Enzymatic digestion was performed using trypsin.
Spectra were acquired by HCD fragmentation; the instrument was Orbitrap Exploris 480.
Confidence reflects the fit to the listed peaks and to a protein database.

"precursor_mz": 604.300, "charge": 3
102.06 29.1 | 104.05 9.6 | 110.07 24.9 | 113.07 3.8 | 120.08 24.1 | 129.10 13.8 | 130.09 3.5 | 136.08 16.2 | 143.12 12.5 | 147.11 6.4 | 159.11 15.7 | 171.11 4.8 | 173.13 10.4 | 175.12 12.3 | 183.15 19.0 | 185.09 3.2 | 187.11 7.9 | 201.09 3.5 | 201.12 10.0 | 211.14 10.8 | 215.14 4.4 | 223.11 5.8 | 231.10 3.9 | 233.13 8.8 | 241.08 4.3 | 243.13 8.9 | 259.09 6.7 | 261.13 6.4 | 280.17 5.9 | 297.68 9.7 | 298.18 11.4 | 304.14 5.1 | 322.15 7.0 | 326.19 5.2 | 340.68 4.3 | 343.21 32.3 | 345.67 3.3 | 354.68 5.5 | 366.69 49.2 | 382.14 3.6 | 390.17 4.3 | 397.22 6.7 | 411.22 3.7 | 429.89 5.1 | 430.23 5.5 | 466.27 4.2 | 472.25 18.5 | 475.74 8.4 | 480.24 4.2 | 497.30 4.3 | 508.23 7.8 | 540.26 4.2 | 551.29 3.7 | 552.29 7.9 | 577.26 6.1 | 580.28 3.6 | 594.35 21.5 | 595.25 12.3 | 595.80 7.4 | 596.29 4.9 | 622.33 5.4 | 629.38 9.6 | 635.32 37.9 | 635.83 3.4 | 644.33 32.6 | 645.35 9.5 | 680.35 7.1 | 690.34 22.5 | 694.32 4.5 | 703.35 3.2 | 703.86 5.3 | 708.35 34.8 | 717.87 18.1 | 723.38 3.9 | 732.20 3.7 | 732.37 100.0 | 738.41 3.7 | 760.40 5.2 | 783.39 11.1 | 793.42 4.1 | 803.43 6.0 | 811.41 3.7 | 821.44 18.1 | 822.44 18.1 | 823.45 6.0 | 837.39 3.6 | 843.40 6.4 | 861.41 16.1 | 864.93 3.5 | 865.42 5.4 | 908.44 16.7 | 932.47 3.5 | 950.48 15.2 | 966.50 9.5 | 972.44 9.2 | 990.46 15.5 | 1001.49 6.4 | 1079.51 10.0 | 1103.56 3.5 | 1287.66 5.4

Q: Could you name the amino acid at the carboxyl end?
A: Arginine, written R.

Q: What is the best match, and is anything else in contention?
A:
- PSHWSLIEEPYEPAR (prob. 0.99)

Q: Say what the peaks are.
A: 175.12 y1, 343.21 y3, 472.25 y4, 635.32 y5, 732.37 y6, 366.69 y6 2+, 861.41 y7, 990.46 y8, 185.09 b2, 322.15 b3, 508.23 b4, 708.35 b6, 354.68 b6 2+, 821.44 b7, 411.22 b7 2+, 950.48 b8, 475.74 b8 2+, 1079.51 b9, 540.26 b9 2+, 326.19 y3-NH3, 843.40 y7-H2O, 972.44 y8-H2O, 304.14 b3-H2O, 577.26 b5-H2O, 690.34 b6-H2O, 345.67 b6-H2O 2+, 932.47 b8-H2O, 480.24 a4, 680.35 a6, 173.13 internal SL-CO, 201.12 internal SL, 215.14 internal IE-CO, 231.10 internal EE-CO, 233.13 internal PY-CO, 241.08 internal EE-H2O, 243.13 internal IE, 259.09 internal EE, 261.13 internal PY, 390.17 internal EPY, 102.06 E immonium, 110.07 H immonium, 136.08 Y immonium, 822.44 b7 isotope

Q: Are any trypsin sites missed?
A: No missed cleavages.

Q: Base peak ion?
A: m/z 732.37 = y6; the last 6 residues (PYEPAR), charge 1+.

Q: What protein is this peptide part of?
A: Adenosylcobinamide kinase (DEACI_2454, A0A8S0Y384), residues 55 to 69.

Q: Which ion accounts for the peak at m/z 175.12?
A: m/z 175.12 is due to y1, that is, the last residue (R), charge 1+.